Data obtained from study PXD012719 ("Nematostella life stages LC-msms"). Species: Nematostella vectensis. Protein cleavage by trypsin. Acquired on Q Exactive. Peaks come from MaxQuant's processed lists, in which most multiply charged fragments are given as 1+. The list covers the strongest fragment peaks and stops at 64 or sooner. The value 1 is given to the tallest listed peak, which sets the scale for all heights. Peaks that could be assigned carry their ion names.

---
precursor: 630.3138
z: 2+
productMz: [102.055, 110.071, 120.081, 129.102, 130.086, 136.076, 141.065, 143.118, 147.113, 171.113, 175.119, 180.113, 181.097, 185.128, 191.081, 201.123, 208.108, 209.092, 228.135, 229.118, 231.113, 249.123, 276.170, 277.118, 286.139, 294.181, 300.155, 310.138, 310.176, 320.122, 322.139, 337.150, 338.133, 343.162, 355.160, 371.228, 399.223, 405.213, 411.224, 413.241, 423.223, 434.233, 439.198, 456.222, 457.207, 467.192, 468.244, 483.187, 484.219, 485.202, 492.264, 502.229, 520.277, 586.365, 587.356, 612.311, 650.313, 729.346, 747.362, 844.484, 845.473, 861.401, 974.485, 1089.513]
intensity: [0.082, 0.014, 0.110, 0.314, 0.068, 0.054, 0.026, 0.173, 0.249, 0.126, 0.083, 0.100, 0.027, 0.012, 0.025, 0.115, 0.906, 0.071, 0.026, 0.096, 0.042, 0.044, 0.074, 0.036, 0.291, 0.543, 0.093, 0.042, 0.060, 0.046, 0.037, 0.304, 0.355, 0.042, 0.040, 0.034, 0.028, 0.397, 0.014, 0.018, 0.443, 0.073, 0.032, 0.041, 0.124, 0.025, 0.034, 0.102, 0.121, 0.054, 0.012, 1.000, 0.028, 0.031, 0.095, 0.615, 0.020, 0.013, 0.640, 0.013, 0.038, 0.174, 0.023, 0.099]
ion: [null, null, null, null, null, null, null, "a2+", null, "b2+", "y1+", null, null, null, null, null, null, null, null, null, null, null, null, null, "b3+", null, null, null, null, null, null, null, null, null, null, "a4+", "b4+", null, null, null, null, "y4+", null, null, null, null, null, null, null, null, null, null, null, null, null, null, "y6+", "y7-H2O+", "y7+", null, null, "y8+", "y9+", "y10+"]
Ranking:
#1 AVDLNPTDATSR, 0.99
Modified residues: none | Theoretical neutral mass: 1258.6153 Da | Error: -1.8 ppm | Species: Nematostella vectensis | Precursor neutral mass: 1258.613 Da